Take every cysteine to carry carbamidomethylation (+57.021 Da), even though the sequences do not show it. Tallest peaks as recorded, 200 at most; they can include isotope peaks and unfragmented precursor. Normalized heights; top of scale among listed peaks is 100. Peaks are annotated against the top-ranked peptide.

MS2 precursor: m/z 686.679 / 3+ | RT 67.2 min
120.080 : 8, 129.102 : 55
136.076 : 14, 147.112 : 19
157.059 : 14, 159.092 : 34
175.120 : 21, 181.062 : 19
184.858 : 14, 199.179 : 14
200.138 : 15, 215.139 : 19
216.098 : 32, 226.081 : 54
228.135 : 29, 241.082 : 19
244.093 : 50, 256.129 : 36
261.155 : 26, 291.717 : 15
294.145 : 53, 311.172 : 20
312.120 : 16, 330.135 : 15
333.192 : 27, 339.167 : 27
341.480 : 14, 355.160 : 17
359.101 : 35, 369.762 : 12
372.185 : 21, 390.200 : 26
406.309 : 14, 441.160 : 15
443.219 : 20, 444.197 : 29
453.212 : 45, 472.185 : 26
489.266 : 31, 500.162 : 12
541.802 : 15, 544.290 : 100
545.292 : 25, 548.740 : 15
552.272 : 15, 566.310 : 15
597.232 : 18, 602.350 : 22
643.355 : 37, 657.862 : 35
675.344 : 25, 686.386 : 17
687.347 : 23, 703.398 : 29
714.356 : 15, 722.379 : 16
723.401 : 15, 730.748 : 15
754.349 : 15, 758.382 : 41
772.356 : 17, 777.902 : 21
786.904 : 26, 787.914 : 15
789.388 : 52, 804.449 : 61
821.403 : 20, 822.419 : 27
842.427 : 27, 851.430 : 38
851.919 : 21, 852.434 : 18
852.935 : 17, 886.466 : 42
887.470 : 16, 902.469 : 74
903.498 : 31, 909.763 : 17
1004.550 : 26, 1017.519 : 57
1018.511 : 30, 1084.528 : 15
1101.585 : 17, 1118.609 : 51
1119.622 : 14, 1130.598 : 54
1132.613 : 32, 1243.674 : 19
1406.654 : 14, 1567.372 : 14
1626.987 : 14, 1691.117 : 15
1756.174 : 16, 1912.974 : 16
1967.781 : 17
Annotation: y1-H2O (129.102); y1 (147.112); W immonium (159.092); a2 (216.098); b2-H2O (226.081); b2 (244.093); int. VPN (311.172); y2 (333.192); b3-H2O (339.167); y4 (544.290); y4 isotope (545.292); y5 (643.355); y11++ (657.862); y12++ (722.379); y6 (758.382); y13-H2O++ (777.902); y13++ (786.904); y14-H2O++ (842.427); y14++ (851.430); y7 (886.466); y7 isotope (887.470); y8 (1017.519); y9 (1130.598); y10 (1243.674)
Peptide matches: {"ENLEEEAIIMKDVPNWK": "99%"}
Modifications: none; Theoretical neutral mass: 2057.0139 Da; Explained intensity: 36%; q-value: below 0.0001; Source protein: NADH dehydrogenase [ubiquinone] 1 alpha subcomplex subunit 13 (Ndufa13, Q9ERS2); Protein positions: 89-105; Protein's organism: Mus musculus; Observed mass: 2057.015 Da

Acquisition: Taxon: Mus musculus. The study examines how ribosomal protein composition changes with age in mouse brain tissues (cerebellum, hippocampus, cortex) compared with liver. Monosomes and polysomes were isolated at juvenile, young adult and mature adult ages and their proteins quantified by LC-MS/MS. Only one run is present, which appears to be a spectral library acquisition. Sample conditions: strain: CD-1 IGS. Cleaved with trypsin. Instrument used: Orbitrap Fusion.